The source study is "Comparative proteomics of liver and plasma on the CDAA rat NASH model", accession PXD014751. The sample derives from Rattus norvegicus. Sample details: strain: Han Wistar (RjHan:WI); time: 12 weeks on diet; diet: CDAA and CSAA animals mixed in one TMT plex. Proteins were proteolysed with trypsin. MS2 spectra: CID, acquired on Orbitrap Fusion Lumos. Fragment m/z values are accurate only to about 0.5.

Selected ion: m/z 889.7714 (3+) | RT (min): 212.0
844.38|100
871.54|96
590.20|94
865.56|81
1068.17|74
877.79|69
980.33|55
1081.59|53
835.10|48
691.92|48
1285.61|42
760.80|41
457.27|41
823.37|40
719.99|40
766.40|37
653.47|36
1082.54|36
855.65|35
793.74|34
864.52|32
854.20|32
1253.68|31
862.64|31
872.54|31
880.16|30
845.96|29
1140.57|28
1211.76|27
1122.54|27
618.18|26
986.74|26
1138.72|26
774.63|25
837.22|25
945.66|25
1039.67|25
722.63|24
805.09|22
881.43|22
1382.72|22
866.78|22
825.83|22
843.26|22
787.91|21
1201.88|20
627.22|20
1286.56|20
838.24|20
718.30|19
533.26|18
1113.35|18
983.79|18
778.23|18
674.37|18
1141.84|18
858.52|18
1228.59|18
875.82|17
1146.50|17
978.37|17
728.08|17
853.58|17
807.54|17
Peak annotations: 533.26 y5, 590.20 y6, 718.30 y7, 865.56 y8, 980.33 y9, 1081.59 y10, 1228.59 y11, 1285.61 y12, 457.27 b2, 653.47 b4, 766.40 b5, 881.43 b6, 1140.57 b9, 1253.68 b10, 1382.72 b11, 691.92 b11 2+, 793.74 b13 2+, 844.38 b14 2+, 1039.67 b17 2+, 1068.17 b18 2+, 1211.76 b21 2+, 1122.54 b9-H2O, 853.58 a6, 1082.54 y10 isotope, 1286.56 y12 isotope
Top candidate: [TMT6plex]-QVPVLDDGSLEGFTDFQGSAEAR
Confidence: high, 99%
Precursor error: -3.9 ppm
Share of listed intensity explained: 48%
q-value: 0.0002
Protein: Tapasin-related protein (Tapbpl, A6ILT2)
Residues: 66-88
Measured neutral mass: 2666.292 Da
Order taken from the database: Q1-V2, P3-V4, D7-S9, S19-E21, A22-R23